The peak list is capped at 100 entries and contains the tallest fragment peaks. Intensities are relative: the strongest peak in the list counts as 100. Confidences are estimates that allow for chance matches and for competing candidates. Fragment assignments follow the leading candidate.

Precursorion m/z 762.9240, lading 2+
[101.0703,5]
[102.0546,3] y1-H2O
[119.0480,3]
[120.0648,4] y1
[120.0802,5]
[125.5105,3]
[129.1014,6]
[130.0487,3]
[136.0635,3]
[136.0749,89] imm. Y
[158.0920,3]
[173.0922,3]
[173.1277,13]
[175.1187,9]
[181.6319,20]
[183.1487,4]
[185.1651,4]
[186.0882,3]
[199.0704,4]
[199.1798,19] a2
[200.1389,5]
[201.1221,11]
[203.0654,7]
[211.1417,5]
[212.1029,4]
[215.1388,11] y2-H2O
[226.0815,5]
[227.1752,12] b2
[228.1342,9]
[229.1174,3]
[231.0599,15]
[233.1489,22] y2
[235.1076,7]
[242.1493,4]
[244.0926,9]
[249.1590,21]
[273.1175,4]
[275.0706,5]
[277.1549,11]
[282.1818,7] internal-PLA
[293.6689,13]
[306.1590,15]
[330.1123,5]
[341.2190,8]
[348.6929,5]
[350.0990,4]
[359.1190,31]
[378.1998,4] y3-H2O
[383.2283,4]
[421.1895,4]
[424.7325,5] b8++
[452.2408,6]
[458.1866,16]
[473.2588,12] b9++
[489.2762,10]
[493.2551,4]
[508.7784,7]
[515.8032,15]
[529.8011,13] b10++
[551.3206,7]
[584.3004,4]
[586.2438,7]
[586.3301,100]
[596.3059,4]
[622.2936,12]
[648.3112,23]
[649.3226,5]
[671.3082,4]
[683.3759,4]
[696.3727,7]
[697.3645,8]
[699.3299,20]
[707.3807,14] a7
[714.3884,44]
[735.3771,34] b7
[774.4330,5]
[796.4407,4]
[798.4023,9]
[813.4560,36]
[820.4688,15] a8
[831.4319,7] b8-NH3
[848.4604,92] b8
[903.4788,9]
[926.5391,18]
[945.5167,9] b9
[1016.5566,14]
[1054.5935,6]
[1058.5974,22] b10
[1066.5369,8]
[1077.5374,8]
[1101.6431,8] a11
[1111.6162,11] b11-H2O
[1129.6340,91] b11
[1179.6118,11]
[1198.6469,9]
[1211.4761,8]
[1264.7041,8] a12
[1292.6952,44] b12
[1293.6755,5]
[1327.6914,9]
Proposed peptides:
1. ILENAGHLPLAYIT, probability 0.99
PTMs: none; Molecular formula: C71H113N17O20; Calculated mass: 1523.8348 Da; Mass error: -0.9 ppm; Backbone bonds with an ion: 8 of 13; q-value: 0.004; Observed mass: 1523.833 Da; Residues the ladder does not order: E3-H7

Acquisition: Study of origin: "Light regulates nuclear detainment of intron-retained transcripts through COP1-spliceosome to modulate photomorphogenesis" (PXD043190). This sample is of Arabidopsis thaliana origin. The digest was prepared with trypsin. These are HCD spectra acquired on Orbitrap Fusion.